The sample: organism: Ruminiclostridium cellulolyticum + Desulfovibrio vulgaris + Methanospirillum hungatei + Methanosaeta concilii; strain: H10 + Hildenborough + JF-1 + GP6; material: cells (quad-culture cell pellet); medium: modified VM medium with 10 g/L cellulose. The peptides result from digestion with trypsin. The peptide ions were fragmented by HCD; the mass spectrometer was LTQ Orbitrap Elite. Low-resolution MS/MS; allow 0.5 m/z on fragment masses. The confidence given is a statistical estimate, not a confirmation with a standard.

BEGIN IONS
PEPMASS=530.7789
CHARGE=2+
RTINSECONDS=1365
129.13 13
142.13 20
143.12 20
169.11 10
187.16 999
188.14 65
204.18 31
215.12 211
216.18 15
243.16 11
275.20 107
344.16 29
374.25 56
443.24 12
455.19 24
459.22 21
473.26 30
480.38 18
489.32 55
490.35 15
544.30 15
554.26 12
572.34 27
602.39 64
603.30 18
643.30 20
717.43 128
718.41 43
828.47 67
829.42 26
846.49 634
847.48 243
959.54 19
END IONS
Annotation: 204.18: y2 +GK; 275.20: y3 +A; 374.25: y4 +V; 489.32: y5 +D; 602.39: y6 +I; 717.43: y7 +D; 846.49: y8 +E; 215.12: b2 +TI; 344.16: b3 +E; 459.22: b4 +D; 572.34: b5 +I; 129.13: y1-H2O; 828.47: y8-H2O; 187.16: a2; 490.35: y5 13C; 603.30: y6 13C; 718.41: y7 13C; 847.48: y8 13C
Leading candidate: TIEDIDVAGK
Match confidence: very high, 99%
PTMs: none | Chemical formula: C45H77N11O18 | Calculated mass: 1059.5448 Da | Cleavages seen: 7 of 9 | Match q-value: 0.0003 | Protein: Multifunctional fusion protein (tpiA, B8I4U5) | Order taken from the database: T1-I2, G9-K10